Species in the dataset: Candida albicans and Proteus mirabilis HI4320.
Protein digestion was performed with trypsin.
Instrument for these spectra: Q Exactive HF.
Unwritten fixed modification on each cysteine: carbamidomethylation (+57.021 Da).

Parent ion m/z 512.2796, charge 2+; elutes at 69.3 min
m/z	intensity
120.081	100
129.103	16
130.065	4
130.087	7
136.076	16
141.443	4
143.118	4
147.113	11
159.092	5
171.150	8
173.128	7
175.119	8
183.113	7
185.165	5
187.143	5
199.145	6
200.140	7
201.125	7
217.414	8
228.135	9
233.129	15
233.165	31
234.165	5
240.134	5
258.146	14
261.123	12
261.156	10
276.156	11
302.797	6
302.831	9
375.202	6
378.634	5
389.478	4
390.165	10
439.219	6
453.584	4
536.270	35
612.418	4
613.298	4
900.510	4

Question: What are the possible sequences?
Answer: {"FINLPYEK": "99%"}

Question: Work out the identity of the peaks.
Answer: F immonium 120.081 | y1-H2O 129.103 | y1-NH3 130.087 | Y immonium 136.076 | y1 147.113 | internal-IN-CO 200.140 | internal-IN 228.135 | internal-PY-CO 233.129 | a2 233.165 | y2-H2O 258.146 | internal-PY 261.123 | b2 261.156 | y2 276.156 | b3 375.202 | internal-PYE 390.165 | y3 439.219 | y4 536.270

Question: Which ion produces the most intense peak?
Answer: mz=120.081; ion=F immonium; description=the immonium ion of phenylalanine

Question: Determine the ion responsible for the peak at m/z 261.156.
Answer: For m/z 261.156, the assignment is b2: the first 2 residues (FI), charge 1+.

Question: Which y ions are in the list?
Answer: y1, y2, y3 and y4.